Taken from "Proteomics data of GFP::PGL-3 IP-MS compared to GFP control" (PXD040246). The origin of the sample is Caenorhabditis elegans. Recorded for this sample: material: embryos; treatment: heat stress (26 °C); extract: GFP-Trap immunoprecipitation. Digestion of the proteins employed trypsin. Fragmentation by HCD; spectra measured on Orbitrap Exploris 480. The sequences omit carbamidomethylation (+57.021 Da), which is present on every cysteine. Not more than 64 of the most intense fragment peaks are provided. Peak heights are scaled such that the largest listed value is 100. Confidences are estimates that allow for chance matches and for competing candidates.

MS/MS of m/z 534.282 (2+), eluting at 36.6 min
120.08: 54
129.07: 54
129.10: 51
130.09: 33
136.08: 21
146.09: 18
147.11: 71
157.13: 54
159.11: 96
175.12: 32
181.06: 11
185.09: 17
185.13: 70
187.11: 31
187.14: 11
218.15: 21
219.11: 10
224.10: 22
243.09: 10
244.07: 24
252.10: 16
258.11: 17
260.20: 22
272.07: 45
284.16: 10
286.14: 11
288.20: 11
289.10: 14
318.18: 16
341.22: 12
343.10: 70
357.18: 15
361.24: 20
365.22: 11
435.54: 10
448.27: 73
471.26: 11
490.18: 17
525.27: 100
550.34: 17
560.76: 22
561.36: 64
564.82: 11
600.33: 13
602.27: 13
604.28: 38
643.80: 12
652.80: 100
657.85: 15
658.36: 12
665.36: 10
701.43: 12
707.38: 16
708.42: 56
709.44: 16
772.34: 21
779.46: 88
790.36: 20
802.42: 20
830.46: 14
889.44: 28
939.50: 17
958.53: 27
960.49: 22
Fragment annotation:
147.11 → y1
260.20 → y2
361.24 → y3
448.27 → y4
561.36 → y5
708.42 → y6
779.46 → y7
939.50 → y8
289.10 → b2
129.10 → y1-H2O
130.09 → y1-NH3
272.07 → b2-NH3
343.10 → b3-NH3
490.18 → b4-NH3
602.27 → b5-H2O
790.36 → b7-H2O
525.27 → parent-H2O^2+
219.11 → int(AF)
120.08 → immonium F
Putative IDs: {"QCAFLSTIK": "99%"}
Formula: C47H78N12O14S
Share of listed intensity explained: 44%
Cleavages seen: 8 of 8